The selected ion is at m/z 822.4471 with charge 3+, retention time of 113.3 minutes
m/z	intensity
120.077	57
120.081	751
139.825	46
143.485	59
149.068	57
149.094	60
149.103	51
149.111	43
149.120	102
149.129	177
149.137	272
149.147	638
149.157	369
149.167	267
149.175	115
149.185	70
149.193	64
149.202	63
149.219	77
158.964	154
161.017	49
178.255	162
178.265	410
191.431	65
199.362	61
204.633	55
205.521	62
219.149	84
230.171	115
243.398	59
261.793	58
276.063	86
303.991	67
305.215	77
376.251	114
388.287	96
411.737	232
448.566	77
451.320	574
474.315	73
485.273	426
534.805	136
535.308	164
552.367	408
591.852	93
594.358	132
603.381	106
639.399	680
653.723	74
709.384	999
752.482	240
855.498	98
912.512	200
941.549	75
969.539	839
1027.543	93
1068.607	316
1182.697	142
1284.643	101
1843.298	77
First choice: [TMTpro]-AAFDIFVLGAEDGCISTK[TMTpro] (99%)
Calculated monoisotopic mass: 2464.3169 Da
Explained intensity: 50%
From protein: Troponin C, slow skeletal and cardiac muscles (Tnnc1, P19123)
Measured neutral mass: 2464.319 Da
Order taken from the database: A2-F3, I5-F6, G9-E11
Peak identities: [(709.384, "b4+"), (969.539, "b6+"), (120.081, "immonium F"), (639.399, "y3+"), (451.320, "y1+"), (552.367, "y2+"), (1068.607, "b7+"), (752.482, "y4+"), (912.512, "y6+"), (594.358, "b3+"), (376.251, "b1+"), (1284.643, "y10+"), (855.498, "y5+"), (1027.543, "y7+"), (276.063, "int(DGC)"), (305.215, "cleaved tag")]

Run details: Species: Mus musculus. Sample conditions: material: heart. Proteins were proteolysed with trypsin. Setup: Orbitrap Fusion Lumos, HCD.